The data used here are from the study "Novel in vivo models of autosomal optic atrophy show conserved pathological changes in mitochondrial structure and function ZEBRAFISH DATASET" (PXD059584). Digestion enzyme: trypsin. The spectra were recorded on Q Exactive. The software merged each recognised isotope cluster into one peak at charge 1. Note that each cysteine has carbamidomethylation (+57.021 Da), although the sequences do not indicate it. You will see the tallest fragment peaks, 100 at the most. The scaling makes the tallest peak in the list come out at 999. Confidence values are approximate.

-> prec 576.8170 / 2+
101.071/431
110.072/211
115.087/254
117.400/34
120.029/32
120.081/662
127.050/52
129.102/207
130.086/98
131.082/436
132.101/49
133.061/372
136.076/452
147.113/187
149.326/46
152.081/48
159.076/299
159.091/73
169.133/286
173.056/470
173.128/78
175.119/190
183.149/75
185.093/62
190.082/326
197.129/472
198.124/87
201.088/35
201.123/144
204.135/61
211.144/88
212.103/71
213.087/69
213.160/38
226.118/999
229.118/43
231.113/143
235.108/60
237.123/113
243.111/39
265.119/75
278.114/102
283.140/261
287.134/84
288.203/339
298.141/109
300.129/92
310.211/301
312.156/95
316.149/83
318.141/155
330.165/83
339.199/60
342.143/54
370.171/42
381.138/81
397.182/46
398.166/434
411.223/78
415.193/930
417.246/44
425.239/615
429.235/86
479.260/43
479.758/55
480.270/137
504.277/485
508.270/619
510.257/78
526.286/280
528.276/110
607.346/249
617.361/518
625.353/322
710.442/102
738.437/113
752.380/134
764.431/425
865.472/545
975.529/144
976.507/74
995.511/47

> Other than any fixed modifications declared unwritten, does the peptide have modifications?
No reportable modification.

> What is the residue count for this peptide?
11 amino acid residues.

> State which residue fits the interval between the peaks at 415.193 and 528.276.
The spacing comes out at 113.083. That corresponds to leucine or isoleucine (L/I), residue mass 113.084.

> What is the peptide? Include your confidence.
1. PVLDTVLPQGN: 0.99

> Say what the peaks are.
- 415.19: y(4)+
- 508.27: b(5)-H2O+
- 425.24: b(4)+
- 197.13: b(2)+
- 173.06: y(2)-NH3+
- 398.17: y(4)-NH3+
- 101.07: immonium Q
- 133.06: y(1)+
- 190.08: y(2)+
- 625.35: b(6)+
- 310.21: b(3)+
- 169.13: a(2)+
- 526.29: b(5)+
- 283.14: internal PQG
- 607.35: b(6)-H2O+
- 318.14: y(3)+
- 738.44: b(7)+
- 528.28: y(5)+
- 298.14: internal DTV-H2O
- 710.44: a(7)+
- 312.16: internal LDT-H2O
- 300.13: y(3)-H2O+
- 429.24: internal VLDT
- 330.17: internal LDT
- 316.15: internal DTV
- 339.20: internal LPQ
- 397.18: y(4)-H2O+

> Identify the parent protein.
Apolipoprotein A-II (apoa2, B3DFP9), residues 131 to 141.